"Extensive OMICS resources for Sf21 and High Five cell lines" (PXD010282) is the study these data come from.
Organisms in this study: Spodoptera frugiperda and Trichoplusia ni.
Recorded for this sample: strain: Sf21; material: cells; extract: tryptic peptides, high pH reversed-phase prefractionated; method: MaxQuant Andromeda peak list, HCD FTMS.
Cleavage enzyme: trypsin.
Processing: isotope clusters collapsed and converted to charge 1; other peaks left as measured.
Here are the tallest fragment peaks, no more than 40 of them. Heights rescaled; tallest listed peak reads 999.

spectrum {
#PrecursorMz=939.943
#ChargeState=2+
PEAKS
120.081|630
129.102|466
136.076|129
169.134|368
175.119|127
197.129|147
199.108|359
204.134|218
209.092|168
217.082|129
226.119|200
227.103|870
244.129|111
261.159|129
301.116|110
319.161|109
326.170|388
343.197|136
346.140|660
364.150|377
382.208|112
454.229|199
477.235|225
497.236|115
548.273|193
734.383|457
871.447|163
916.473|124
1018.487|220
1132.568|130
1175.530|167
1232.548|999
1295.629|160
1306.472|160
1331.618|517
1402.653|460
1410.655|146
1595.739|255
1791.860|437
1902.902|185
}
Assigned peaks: 175.119 -> y1; 734.383 -> y6; 871.447 -> y7; 1175.530 -> y10; 1232.548 -> y11; 1331.618 -> y12; 1402.653 -> y13; 217.082 -> b2; 364.150 -> b3; 477.235 -> b4; 548.273 -> b5; 346.140 -> b3-H2O; 261.159 -> FL internal; 120.081 -> imm(F)
Peptide candidates:
1. DTFLAVGGSC[Carbamidomethyl]HPSEVFR (prob. 99%)
Mods: carbamidomethylation on C10 | Elemental formula: C82H123N23O26S | Calculated monoisotopic mass: 1877.8730 Da | Matched intensity: 47% | Cleavages seen: 9 of 16 | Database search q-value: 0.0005 | Neutral mass: 1877.871 Da | Residues whose order the peaks leave open: D1-T2, G8-C10, P12-F16